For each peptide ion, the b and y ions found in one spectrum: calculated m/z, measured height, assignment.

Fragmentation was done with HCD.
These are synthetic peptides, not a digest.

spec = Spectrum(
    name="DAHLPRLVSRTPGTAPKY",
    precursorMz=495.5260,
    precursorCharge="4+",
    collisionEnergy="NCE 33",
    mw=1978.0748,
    data=[(182.081, 944, "y(1)"), (187.071, 67, "b(2)"), (310.176, 82, "y(2)"), (324.130, 303, "b(3)"), (345.688, 26, "b(6)++"), (367.198, 18, "y(7)++"), (382.556, 14, "b(10)+++"), (402.230, 11, "b(7)++"), (407.229, 84, "y(3)"), (416.239, 25, "b(11)+++"), (437.214, 70, "b(4)"), (448.590, 13, "b(12)+++"), (451.764, 24, "b(8)++"), (467.597, 18, "b(13)+++"), (478.266, 19, "y(4)"), (482.612, 10, "y(13)+++"), (495.280, 480, "b(9)++"), (495.772, 999, "y(9)++"), (501.279, 259, "b(14)+++"), (514.963, 166, "y(14)+++"), (524.958, 722, "b(15)+++"), (552.658, 175, "y(15)+++"), (557.309, 35, "b(16)+++"), (579.314, 46, "y(5)"), (588.822, 14, "y(11)++"), (598.344, 165, "y(16)+++"), (600.008, 58, "b(17)+++"), (622.023, 14, "y(17)+++"), (645.364, 22, "y(12)++"), (672.381, 31, "b(12)++"), (700.891, 24, "b(13)++"), (733.388, 23, "y(7)"), (751.415, 195, "b(14)++"), (786.934, 464, "b(15)++")]
)

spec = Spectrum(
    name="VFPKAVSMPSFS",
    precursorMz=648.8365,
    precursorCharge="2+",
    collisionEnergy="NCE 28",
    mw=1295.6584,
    data=[(106.050, 43, "y(1)"), (247.144, 459, "b(2)"), (253.118, 506, "y(2)"), (340.150, 41, "y(3)"), (344.197, 12, "b(3)"), (430.739, 19, "b(8)++"), (437.203, 999, "y(4)"), (479.265, 35, "b(9)++"), (522.781, 33, "b(10)++"), (525.768, 472, "y(10)++"), (543.329, 77, "b(5)"), (568.244, 68, "y(5)"), (596.315, 132, "b(11)++"), (599.302, 23, "y(11)++"), (642.397, 157, "b(6)"), (655.276, 23, "y(6)"), (729.429, 79, "b(7)"), (754.344, 9, "y(7)"), (860.470, 535, "b(8)"), (953.476, 21, "y(9)"), (957.523, 8, "b(9)"), (1044.555, 265, "b(10)"), (1050.529, 530, "y(10)"), (1197.597, 8, "y(11)")]
)

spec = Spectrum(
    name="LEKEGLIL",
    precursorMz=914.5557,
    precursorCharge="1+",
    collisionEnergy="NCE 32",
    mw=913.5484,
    data=[(243.134, 163, "b(2)"), (245.186, 85, "y(2)"), (371.229, 241, "b(3)"), (500.271, 569, "b(4)"), (557.293, 387, "b(5)"), (670.377, 999, "b(6)"), (672.429, 383, "y(6)"), (783.461, 616, "b(7)"), (801.472, 75, "y(7)")]
)

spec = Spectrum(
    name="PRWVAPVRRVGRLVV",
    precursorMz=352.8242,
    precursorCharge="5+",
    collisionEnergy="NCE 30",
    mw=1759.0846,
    data=[(118.086, 112, "y(1)"), (127.584, 21, "b(2)++"), (220.624, 56, "b(3)++"), (254.161, 544, "b(2)"), (305.677, 58, "b(5)++"), (351.905, 59, "y(9)+++"), (384.256, 335, "y(10)+++"), (399.769, 35, "y(7)++"), (407.935, 999, "y(11)+++"), (440.240, 171, "b(3)"), (440.958, 439, "y(12)+++"), (502.984, 233, "y(13)+++"), (539.309, 102, "b(4)"), (575.880, 108, "y(10)++"), (611.399, 118, "y(11)++"), (660.933, 71, "y(12)++")]
)

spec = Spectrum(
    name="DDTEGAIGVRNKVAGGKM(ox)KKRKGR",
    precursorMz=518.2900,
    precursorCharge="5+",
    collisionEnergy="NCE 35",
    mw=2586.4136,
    data=[(175.119, 173, "y(1)"), (231.061, 574, "b(2)"), (232.140, 35, "y(2)"), (332.109, 106, "b(3)"), (386.767, 23, "y(6)++"), (387.905, 59, "y(10)+++"), (411.584, 105, "y(11)+++"), (444.607, 124, "y(12)+++"), (460.285, 31, "y(7)++"), (487.305, 27, "y(13)+++"), (552.843, 49, "y(9)++"), (581.354, 317, "y(10)++"), (610.376, 74, "y(16)+++"), (616.872, 977, "y(11)++"), (629.383, 799, "y(17)+++"), (666.406, 179, "y(12)++"), (667.078, 522, "y(18)+++"), (690.757, 89, "y(19)+++"), (709.764, 999, "y(20)+++"), (752.778, 132, "y(21)+++")]
)

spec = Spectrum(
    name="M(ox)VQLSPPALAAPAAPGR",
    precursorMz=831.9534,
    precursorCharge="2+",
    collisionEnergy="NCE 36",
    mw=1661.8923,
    data=[(175.119, 42, "y(1)"), (232.140, 7, "y(2)"), (247.111, 189, "b(2)"), (329.193, 204, "y(3)"), (375.170, 464, "b(3)"), (400.230, 42, "y(4)"), (471.267, 18, "y(5)"), (488.254, 56, "b(4)"), (496.288, 27, "y(11)++"), (544.814, 214, "y(12)++"), (568.320, 324, "y(6)"), (575.286, 29, "b(5)"), (639.357, 131, "y(7)"), (710.394, 131, "y(8)"), (823.478, 78, "y(9)"), (894.516, 62, "y(10)"), (991.568, 210, "y(11)"), (1088.621, 999, "y(12)"), (1175.653, 350, "y(13)"), (1288.737, 148, "y(14)"), (1416.796, 44, "y(15)"), (1515.864, 4, "y(16)")]
)

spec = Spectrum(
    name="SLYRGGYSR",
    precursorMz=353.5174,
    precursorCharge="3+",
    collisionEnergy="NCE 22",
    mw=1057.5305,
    data=[(175.119, 10, "y(1)"), (201.123, 33, "b(2)"), (260.648, 1, "b(4)++"), (262.151, 5, "y(2)"), (348.183, 22, "y(6)++"), (425.214, 4, "y(3)"), (429.714, 999, "y(7)++"), (482.236, 2, "y(4)"), (486.257, 129, "y(8)++"), (539.257, 16, "y(5)"), (634.331, 1, "b(6)"), (797.394, 1, "b(7)")]
)

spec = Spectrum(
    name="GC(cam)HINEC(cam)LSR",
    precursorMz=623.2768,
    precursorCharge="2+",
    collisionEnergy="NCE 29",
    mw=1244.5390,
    data=[(175.119, 50, "y(1)"), (218.059, 43, "b(2)"), (262.151, 48, "y(2)"), (355.118, 529, "b(3)"), (375.235, 38, "y(3)"), (468.202, 165, "b(4)"), (514.751, 999, "y(8)++"), (535.266, 120, "y(4)"), (594.766, 135, "y(9)++"), (664.308, 108, "y(5)"), (778.351, 812, "y(6)"), (891.435, 567, "y(7)"), (1028.494, 214, "y(8)")]
)